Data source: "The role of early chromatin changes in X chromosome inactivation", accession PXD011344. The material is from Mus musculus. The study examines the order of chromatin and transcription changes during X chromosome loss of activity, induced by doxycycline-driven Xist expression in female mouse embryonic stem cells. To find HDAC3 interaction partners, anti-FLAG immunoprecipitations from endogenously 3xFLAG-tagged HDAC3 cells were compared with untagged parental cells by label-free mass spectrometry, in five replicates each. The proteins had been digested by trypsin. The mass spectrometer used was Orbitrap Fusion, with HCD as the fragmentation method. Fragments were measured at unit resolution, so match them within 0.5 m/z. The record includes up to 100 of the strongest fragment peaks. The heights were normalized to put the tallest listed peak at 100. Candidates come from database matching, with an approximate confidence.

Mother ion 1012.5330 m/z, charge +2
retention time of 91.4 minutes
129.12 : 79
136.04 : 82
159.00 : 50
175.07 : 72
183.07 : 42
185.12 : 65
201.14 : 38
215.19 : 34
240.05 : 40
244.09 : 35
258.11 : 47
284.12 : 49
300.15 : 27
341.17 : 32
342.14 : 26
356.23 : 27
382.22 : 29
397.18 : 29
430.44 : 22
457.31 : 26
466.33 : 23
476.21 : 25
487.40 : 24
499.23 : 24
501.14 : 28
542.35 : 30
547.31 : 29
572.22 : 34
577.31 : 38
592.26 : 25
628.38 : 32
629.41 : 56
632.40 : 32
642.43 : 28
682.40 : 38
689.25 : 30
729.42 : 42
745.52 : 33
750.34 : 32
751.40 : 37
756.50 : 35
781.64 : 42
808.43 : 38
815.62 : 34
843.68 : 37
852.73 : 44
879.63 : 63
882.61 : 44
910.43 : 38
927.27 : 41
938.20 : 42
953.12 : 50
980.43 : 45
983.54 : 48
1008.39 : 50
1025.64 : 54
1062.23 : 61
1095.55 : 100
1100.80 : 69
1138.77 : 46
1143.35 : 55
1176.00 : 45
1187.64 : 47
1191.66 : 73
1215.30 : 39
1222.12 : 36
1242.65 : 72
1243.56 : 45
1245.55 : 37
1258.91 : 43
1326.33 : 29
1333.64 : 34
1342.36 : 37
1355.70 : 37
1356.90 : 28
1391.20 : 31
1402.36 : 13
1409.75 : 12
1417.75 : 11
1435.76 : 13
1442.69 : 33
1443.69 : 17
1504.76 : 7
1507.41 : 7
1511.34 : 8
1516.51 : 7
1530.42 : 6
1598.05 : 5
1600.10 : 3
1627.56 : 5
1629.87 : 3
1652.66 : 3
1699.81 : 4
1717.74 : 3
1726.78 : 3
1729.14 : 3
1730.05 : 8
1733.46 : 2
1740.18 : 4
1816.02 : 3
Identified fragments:
175.07: y1
682.40: y5
910.43: y7
1095.55: y9
1242.65: y10
1355.70: y11
1442.69: y12
1627.56: y14
185.12: b2
284.12: b3
397.18: b4
501.14: y4-18
136.04: immonium Y
1356.90: y11 13C
1443.69: y12 13C
Ranking:
#1 IAVIGQSLFGQEVYCQLR, 0.99
Modifications: none
Formula: C91H146N24O26S
Calculated mass: 2023.0561 Da
Mass error: -2.3 ppm
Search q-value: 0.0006
Protein: Cytosolic 10-formyltetrahydrofolate dehydrogenase (Aldh1l1, Q8R0Y6)
Residues: 3-20
Protein's organism: Mus musculus
Observed mass: 2023.051 Da